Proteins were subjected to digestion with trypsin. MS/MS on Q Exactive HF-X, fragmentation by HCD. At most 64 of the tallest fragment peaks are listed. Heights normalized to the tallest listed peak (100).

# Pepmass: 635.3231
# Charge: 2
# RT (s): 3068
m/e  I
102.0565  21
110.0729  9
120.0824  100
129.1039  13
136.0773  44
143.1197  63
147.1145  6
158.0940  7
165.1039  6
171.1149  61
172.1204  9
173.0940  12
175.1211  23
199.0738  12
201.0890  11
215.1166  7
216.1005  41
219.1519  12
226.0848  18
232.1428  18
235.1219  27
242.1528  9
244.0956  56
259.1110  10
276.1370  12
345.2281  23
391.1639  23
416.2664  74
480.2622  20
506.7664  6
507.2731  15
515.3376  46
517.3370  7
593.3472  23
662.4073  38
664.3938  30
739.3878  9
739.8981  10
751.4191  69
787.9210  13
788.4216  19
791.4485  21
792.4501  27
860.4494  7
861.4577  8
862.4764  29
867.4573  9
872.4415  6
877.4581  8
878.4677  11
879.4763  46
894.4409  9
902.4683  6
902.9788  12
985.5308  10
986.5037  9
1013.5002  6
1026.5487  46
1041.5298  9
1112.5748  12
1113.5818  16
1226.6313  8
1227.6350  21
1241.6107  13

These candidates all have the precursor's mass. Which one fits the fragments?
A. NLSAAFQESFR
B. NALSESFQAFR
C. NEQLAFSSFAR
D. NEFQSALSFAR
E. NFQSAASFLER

Option D: NEFQSALSFAR. Compare the matched b and y ions: 1 for A, 1 for B, 4 for C, 8 for D and 1 for E.

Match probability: 0.99
Matched peaks: [(175.12, "y1"), (480.26, "y4"), (593.35, "y5"), (751.42, "y7"), (879.48, "y8"), (1026.55, "y9"), (244.10, "b2"), (391.16, "b3"), (158.09, "y1-17"), (226.08, "b2-18"), (216.10, "a2"), (102.06, "imm. E"), (120.08, "imm. F")]
Probably co-isolated: VAASPHLNSYAEFVALGR (3+), giving b2 171.11, y2 232.14, b3 242.15, y3 345.23, y4 416.27, y5 515.34, y6 662.41, y7 791.45, b9 877.46, y11 1226.63